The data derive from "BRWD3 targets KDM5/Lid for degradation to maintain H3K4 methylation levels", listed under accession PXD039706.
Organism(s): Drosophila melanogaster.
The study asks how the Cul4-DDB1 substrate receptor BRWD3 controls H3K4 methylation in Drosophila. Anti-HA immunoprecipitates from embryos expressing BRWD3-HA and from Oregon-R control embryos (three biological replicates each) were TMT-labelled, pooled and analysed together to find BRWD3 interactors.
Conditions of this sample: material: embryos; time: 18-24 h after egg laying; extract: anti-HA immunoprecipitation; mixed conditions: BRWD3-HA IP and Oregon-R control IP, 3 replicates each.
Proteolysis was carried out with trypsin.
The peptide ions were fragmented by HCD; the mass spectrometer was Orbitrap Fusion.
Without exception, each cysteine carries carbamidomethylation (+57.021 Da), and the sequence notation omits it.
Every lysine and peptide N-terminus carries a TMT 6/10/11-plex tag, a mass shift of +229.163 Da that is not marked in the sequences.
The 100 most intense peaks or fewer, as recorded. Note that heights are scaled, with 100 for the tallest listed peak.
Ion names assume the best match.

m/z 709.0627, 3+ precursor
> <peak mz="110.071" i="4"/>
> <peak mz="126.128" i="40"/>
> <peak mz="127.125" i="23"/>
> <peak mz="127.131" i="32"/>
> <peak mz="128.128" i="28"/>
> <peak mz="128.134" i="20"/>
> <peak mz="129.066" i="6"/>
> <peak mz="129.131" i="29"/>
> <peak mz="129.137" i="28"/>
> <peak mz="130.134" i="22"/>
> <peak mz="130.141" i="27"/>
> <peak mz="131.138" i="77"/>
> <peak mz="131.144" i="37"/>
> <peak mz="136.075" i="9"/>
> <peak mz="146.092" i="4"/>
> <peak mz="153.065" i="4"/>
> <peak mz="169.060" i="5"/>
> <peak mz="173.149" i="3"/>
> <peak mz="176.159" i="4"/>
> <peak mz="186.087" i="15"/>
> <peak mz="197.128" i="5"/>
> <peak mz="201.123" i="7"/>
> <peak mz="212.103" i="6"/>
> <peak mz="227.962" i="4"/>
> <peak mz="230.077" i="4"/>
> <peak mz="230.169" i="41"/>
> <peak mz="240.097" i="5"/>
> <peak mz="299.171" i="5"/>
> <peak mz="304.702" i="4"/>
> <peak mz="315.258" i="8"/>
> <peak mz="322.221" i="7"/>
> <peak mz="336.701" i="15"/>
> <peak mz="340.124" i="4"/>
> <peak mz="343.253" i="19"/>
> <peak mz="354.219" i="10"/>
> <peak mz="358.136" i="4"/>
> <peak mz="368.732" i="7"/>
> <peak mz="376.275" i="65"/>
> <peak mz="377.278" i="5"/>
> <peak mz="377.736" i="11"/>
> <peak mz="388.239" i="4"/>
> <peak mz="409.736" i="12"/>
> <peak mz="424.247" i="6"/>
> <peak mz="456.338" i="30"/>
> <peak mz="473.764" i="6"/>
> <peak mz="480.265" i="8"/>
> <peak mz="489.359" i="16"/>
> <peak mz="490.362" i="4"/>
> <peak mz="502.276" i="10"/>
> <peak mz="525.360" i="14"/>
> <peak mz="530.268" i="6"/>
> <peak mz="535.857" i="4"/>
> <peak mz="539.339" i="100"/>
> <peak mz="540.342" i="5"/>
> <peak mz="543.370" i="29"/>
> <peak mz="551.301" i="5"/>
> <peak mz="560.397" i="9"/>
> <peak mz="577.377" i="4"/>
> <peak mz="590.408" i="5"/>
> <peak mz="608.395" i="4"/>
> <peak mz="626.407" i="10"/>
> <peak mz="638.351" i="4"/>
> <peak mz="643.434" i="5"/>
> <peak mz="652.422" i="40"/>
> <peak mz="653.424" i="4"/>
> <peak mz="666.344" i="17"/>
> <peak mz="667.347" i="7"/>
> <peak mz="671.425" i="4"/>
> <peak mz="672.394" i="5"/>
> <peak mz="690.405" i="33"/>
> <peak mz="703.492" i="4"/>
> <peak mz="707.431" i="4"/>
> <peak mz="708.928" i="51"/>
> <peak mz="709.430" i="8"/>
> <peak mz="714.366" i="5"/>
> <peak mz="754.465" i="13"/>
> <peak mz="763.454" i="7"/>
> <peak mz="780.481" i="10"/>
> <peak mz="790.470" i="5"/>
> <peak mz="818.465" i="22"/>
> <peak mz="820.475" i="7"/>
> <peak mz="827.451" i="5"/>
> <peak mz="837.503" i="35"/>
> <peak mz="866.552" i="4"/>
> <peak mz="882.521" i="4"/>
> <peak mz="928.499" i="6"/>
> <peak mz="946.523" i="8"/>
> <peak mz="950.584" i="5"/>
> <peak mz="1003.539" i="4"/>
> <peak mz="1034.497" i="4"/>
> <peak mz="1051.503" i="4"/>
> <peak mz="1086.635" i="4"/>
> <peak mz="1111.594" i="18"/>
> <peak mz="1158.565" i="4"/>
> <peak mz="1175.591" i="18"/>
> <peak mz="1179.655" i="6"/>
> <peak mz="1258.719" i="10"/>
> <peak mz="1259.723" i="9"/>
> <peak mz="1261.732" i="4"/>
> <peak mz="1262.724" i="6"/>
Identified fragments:
376.275,y1
539.339,y2
652.422,y3
780.481,y4
837.503,y5
950.584,y6
1179.655,y9
343.253,b1
456.338,b2
543.370,b3
690.405,b4
818.465,b5
946.523,b6
1003.539,b7
1175.591,b9
763.454,y4-NH3
820.475,y5-NH3
525.360,b3-H2O
626.407,b4-CH4SO
672.394,b4-H2O
754.465,b5-CH4SO
882.521,b6-CH4SO
1111.594,b9-CH4SO
1158.565,b9-NH3
315.258,a1
790.470,a5
186.087,internal QG
201.123,internal IS
230.077,internal GGD
299.171,internal LGQ
358.136,internal QGGD
136.075,imm(Y)
230.169,cleaved tag
126.128,reporter
127.125,reporter
127.131,reporter
128.128,reporter
128.134,reporter
129.131,reporter
129.137,reporter
130.134,reporter
130.141,reporter
131.138,reporter
131.144,reporter
377.278,y1 isotope
540.342,y2 isotope
653.424,y3 isotope
Plausible peptides:
1) IISM[Oxidation]QQGGDLGQIYK (99%)
Precursor error: +0.4 ppm
Organism: Drosophila melanogaster
Neutral mass: 2124.166 Da
Order not fixed by the main ion series: G8-D9